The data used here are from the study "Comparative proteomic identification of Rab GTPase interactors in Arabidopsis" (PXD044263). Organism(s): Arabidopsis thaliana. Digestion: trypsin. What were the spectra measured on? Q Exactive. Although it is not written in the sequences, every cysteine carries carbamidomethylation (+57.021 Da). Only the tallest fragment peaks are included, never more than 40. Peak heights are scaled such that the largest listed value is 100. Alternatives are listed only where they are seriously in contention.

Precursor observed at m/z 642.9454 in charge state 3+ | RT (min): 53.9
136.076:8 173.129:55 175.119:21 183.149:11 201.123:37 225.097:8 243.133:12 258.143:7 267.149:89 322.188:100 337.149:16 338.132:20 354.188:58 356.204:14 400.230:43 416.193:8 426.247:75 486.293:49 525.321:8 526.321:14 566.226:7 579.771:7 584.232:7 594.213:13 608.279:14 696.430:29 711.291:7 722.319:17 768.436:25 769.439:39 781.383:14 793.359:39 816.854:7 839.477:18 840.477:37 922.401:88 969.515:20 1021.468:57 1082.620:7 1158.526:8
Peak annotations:
y1 +R	175.119
y2 +F	322.188
y5 +GND	608.279
y6 +N	722.319
y7 +A	793.359
y8 +E	922.401
y9 +V	1021.468
y10 +H	1158.526
y10^2	579.771
y14^2	816.854
a2	267.149
int(SH)	225.097
Putative peptide: FFEEESHVEANGNDFR
P(correct): 99%
Monoisotopic mass: 1925.8180 Da | Matched intensity: 41% | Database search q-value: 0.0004 | Stretches of unproven order: E3-S6, G12-D14